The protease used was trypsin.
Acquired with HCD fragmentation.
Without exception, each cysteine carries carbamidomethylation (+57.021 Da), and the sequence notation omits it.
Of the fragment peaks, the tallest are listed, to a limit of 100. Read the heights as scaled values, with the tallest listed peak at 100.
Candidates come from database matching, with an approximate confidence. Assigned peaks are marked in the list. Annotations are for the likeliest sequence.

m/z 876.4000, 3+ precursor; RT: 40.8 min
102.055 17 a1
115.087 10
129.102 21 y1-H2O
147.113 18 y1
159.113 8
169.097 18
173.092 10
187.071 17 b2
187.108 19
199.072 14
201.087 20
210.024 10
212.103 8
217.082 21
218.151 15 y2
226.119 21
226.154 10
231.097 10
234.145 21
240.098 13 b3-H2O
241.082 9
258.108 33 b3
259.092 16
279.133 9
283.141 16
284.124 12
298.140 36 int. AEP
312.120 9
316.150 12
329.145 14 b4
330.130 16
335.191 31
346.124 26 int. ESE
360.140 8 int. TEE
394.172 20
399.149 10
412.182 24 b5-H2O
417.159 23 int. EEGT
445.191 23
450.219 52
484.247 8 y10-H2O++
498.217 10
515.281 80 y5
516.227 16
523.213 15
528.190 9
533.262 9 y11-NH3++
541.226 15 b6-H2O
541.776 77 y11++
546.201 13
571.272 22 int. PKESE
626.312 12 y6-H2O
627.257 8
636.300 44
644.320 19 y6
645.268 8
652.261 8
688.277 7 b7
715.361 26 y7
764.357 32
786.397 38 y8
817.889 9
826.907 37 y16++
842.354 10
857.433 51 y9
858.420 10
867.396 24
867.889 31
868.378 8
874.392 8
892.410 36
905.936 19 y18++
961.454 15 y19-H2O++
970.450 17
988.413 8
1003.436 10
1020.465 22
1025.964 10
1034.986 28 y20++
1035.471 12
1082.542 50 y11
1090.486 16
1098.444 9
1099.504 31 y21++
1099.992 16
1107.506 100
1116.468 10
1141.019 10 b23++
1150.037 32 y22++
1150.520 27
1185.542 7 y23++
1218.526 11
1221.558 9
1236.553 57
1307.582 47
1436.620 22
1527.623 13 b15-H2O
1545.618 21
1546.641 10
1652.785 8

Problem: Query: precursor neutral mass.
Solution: The neutral mass is 2626.178 Da, from (m/z − 1.00728) × 3.

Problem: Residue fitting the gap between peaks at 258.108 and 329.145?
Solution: Gap: 71.037 | Match: alanine (A) | Residue mass: 71.037

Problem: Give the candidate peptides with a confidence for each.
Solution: EGAATEEEGTPKESEPQAAAEPAEAK (99%)

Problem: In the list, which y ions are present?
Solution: y1, y2, y5, y6, y7, y8, y9, y11, y16, y18, y20, y21, y22 and y23.